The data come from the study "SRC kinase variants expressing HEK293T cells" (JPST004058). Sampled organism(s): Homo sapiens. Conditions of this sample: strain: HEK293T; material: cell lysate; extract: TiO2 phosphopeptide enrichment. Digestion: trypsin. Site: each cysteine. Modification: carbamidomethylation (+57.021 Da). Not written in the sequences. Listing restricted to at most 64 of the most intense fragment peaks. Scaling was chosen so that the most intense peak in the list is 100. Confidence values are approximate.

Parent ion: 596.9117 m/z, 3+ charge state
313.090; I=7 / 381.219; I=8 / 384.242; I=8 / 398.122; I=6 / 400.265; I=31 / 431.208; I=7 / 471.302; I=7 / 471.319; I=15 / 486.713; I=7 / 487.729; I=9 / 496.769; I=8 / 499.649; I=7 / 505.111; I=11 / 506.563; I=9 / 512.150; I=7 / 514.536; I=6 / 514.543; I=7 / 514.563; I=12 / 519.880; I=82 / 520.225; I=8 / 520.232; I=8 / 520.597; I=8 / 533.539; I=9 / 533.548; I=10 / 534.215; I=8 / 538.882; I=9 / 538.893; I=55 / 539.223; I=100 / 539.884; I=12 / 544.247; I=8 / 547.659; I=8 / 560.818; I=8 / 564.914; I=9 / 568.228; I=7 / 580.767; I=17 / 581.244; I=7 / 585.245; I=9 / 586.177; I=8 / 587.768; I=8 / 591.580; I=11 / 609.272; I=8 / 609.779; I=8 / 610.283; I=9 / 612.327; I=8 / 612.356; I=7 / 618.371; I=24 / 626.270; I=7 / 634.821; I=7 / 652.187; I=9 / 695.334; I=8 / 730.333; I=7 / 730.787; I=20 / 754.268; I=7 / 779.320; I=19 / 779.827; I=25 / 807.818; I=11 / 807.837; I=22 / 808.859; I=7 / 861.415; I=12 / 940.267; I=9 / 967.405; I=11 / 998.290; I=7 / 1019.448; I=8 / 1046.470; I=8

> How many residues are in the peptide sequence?
16 amino acid residues.

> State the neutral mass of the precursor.
1787.713 Da [(m/z − 1.00728) × 3].

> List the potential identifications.
SSGPY[Phospho]GGGGQY[Phospho]FAKPR [high, 99%]

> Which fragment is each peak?
y3+ 400.265, y4+ 471.302, y5+ 618.371, y6+ 861.415, y6++ 431.208, y8+ 1046.470, y10++ 580.767, y11++ 609.272, y12++ 730.787, y13++ 779.320, y13+++ 519.880, y14++ 807.837, b15++ 807.818, y7-NH3++ 486.713, y11++ isotope 609.779, y11++ 2nd isotope 610.283, y13++ isotope 779.827